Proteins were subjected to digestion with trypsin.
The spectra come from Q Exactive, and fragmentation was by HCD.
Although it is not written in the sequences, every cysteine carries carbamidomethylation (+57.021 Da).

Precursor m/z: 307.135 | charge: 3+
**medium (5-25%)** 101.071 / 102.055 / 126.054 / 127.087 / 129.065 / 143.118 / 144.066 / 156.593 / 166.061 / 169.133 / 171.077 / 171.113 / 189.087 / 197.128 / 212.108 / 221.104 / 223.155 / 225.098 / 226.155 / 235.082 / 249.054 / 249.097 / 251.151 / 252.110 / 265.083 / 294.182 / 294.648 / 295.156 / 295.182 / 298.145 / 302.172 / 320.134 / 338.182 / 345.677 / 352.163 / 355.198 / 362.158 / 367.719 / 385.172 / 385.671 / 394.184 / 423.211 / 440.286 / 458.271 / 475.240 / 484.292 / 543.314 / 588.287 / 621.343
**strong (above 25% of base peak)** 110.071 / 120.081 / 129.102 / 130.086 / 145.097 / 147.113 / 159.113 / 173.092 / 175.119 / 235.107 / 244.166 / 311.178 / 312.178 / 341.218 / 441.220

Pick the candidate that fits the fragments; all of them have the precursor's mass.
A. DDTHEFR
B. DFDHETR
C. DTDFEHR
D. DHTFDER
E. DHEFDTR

Selected: C, DTDFEHR.

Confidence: very high
Labelled peaks: 175.119 [y1], 312.178 [y2], 156.593 [y2^2], 441.220 [y3], 588.287 [y4], 294.648 [y4^2], 352.163 [y5^2], 423.211 [y3-18], 212.108 [y3-18^2], 189.087 [a2], 102.055 [imm(E)], 110.071 [imm(H)], 120.081 [imm(F)]